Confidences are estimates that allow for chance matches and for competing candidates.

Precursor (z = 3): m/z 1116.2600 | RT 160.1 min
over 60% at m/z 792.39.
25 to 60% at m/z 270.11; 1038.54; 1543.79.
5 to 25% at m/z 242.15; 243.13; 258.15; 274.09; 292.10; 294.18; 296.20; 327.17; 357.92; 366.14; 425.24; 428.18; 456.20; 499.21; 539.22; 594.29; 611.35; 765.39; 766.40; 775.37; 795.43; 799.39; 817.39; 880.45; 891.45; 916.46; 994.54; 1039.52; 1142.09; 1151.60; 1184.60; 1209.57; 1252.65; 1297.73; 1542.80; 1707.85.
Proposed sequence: LSLLEAADLKELLTQPGDWTLFVPTNDAFK at M+1 - good; alternatively LSLLEAADLKELLTQ(deam)PGDWTLFVPTNDAFK - speculative
Modifications: none
Formula: C155H241N35O47
Monoisotopic mass: 3344.7544 Da
Organism: Homo sapiens
Observed mass: 3345.758 Da (M+1 peak)
Marked peaks (best match): 243.13: int(LE) | 258.15: int(KE) | 270.11: int(PGD) | 294.18: y2 | 296.20: b3-H2O | 327.17: int(TQP) | 499.21: int(PTNDA) | 594.29: y5 | 775.37: y7-NH3 | 792.39: y7 | 795.43: b8-H2O | 891.45: y8 | 1038.54: y9 | 1151.60: y10 | 1252.65: y11 | 1707.85: y15

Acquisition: This one is from Homo sapiens. Lymph node metastases from patients with metastatic melanoma were profiled by shotgun proteomics to build a protein sequence database and search for biomarkers. This dataset holds the unfractionated tissue lysate digests; a sister dataset used SCX fractionation on a subset of the same tumors. Samples were also grouped into pigmentation and high-immune genomic subtypes for comparison of protein detection. The sample: material: lymph node metastasis tissue; clinical group: metastatic melanoma; extract: unfractionated tryptic digest of tissue lysate; method: nano-LC C18, Q Exactive top10 DDA. Tandem mass spectra were obtained by HCD.